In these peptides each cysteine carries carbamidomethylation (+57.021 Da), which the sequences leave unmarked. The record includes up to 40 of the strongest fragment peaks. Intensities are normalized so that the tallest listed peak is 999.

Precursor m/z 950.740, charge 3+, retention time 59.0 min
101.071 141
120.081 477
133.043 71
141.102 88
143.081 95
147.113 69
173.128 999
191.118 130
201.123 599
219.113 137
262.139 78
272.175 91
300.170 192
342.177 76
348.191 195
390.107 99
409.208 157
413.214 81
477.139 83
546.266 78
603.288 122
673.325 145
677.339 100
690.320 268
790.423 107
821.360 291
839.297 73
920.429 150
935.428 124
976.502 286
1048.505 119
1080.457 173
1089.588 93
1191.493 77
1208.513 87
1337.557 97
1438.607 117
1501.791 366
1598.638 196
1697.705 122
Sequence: TVFAGSSCNDIVCTEQCVMSGHFDK via the M+1 peak
Certainty: 0.90
Mods: only the fixed ones; Elemental formula: C117H181N33O42S4; Intensity explained: 71%; Cleavages seen: 16 of 24; Protein: Autophagy-related protein 16-1 (ATG16L1, Q676U5); Position in protein: 445-469; Stretches of unproven order: T1-V2, A4-I11
Assignments:
imm Q 101.071
imm F 120.081
imm C(cam) 133.043
y1 147.113
a2 173.128
int. FA-CO 191.118
b2 201.123
int. FA 219.113
y2 262.139
b3 348.191
int. CND 390.107
y3 409.208
int. SCND 477.139
y4 546.266
y5 603.288
y6 690.320
y7 821.360
y8 920.429
y9 1080.457
y10-NH3 1191.493
y10 1208.513
y11 1337.557
y12 1438.607
y13 1598.638
y14 1697.705

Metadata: Source species: Homo sapiens. Sample details: strain: HEK293; material: cells; extract: total proteome; method: SILAC labelling; fraction: 13. The digestion used trypsin. Note that fragmentation was by HCD.